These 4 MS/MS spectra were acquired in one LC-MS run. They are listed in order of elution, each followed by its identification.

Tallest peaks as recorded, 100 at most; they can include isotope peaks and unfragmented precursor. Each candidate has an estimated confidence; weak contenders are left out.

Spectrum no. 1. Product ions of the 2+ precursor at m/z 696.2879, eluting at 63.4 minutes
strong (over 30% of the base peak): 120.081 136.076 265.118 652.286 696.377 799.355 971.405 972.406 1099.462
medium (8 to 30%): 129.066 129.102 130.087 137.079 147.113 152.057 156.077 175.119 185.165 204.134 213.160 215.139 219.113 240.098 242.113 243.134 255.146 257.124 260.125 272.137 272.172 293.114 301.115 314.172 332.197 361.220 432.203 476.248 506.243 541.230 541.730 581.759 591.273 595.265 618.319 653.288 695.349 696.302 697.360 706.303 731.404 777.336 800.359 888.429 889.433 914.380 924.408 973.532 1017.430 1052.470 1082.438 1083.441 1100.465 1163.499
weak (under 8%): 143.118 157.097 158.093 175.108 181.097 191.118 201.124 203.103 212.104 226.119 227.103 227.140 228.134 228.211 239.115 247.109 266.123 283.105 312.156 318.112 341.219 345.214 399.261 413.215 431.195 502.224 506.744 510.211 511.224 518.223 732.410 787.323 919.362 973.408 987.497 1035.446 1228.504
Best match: YQ[Deamidated]QGDFGYC[Carbamidomethyl]PR 0.99
Bonds covered: 10 of 10
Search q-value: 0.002
Explained peaks:
120.081: immonium F
136.076: immonium Y
137.079: immonium Y M+1
158.093: y1-NH3
175.119: y1
255.146: y2-NH3
265.118: a2
266.123: a2 M+1
272.172: y2
293.114: b2
301.115: int(QGD)
432.203: y3
541.230: y9-H2O++
541.730: y9-H2O++ M+1
595.265: y4
652.286: y5
653.288: y5 M+1
799.355: y6
800.359: y6 M+1
914.380: y7
971.405: y8
972.406: y8 M+1
973.408: y8 M+2
1082.438: y9-NH3
1083.441: y9-NH3 M+1
1099.462: y9
1100.465: y9 M+1
1228.504: y10

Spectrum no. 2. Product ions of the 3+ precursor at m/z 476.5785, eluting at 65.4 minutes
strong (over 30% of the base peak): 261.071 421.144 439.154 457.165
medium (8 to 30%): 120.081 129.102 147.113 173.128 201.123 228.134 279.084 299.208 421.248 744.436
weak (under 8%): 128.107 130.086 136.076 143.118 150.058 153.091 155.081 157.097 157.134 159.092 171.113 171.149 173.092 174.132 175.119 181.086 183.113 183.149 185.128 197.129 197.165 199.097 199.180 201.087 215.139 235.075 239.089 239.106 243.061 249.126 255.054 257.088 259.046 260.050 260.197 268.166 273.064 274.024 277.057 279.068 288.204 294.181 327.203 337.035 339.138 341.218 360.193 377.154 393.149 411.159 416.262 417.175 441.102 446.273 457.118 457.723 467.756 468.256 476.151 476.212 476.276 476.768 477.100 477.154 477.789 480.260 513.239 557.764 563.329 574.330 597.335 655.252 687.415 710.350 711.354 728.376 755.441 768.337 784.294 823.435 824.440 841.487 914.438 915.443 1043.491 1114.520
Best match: SIIAEGEMHEAIK 0.90
Bonds covered: 8 of 12
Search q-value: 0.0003
Explained peaks:
129.102: y1-H2O
130.086: y1-NH3
147.113: y1
173.128: a2
174.132: a2 M+1
183.113: b2-H2O
201.123: b2
260.197: y2
457.723: y8++
513.239: y9-H2O++
557.764: y10++
597.335: y5
728.376: y6
914.438: y8
915.443: y8 M+1
1043.491: y9
1114.520: y10

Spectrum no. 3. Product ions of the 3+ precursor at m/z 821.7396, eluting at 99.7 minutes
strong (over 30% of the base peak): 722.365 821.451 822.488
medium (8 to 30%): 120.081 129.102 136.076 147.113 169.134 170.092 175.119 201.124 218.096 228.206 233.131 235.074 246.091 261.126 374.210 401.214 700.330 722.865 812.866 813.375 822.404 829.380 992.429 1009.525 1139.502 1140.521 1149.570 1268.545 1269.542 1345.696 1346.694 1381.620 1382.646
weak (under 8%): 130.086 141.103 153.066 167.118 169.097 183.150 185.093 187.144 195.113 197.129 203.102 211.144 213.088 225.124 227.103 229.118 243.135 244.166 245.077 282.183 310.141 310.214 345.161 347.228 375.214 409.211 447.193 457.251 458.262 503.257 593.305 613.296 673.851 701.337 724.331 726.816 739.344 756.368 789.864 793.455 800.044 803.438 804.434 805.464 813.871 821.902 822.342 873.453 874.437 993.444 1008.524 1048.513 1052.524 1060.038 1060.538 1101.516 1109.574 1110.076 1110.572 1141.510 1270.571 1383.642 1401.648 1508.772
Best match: NMVTGTIHTYPVTEDESLQSLK 0.90
Bonds covered: 9 of 21
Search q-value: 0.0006
Explained peaks:
129.102: y1-H2O
130.086: y1-NH3
136.076: immonium Y
147.113: y1
218.096: a2
246.091: b2
345.161: b3
347.228: y3
458.262: y4-NH3
700.330: b7-NH3
701.337: b7-NH3 M+1
1009.525: y18++
1048.513: y9
1060.038: y19++
1060.538: y19++ M+1
1101.516: b10-NH3
1109.574: y20++
1110.076: y20++ M+1
1110.572: y20++ M+2
1149.570: y10
1345.696: y12
1346.694: y12 M+1
1508.772: y13

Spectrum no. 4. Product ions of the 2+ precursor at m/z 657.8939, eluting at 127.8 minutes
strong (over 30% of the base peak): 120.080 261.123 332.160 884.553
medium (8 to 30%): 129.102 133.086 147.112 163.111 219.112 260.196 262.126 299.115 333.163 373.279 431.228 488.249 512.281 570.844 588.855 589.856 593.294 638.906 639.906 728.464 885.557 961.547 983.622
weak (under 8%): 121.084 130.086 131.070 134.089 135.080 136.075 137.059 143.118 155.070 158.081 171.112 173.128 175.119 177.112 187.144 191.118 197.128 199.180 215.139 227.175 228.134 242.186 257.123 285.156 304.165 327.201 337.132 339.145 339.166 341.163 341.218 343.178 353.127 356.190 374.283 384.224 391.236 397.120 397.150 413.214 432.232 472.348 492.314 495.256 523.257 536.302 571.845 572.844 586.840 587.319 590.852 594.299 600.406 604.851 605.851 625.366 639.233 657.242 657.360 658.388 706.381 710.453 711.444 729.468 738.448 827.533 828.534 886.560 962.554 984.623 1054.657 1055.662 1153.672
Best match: [Acetyl]-AFAVGVQQVLLK 0.85
Bonds covered: 10 of 11
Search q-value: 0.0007
Explained peaks:
120.080: immonium F
121.084: immonium F M+1
129.102: y1-H2O
130.086: y1-NH3
143.118: int(AV-CO)
147.112: y1
171.112: int(AV)
191.118: int(FA-CO)
199.180: int(LL-CO)
219.112: int(FA)
227.175: int(LL)
228.134: int(VQ)
242.186: y2-H2O
257.123: int(QQ)
260.196: y2
261.123: b2
262.126: b2 M+1
285.156: int(GVQ)
304.165: a3
327.201: int(AVGV)
332.160: b3
333.163: b3 M+1
341.218: int(QVL)
356.190: int(VQQ)
373.279: y3
374.283: y3 M+1
384.224: int(VGVQ)
413.214: b4-H2O
431.228: b4
432.232: b4 M+1
472.348: y4
488.249: b5
492.314: y9++
587.319: b6
600.406: y5
711.444: y6-NH3
728.464: y6
729.468: y6 M+1
827.533: y7
828.534: y7 M+1
884.553: y8
885.557: y8 M+1
886.560: y8 M+2
983.622: y9
984.623: y9 M+1
1054.657: y10
1055.662: y10 M+1

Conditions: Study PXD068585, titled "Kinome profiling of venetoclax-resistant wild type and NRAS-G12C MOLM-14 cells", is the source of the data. The biological material was derived from Homo sapiens. The sample: strain: MOLM-14; material: cells; genotype: NRAS G12C; extract: multiplexed kinase inhibitor bead enrichment. The digestion used trypsin. Fragmentation: HCD; instrument: Q Exactive HF.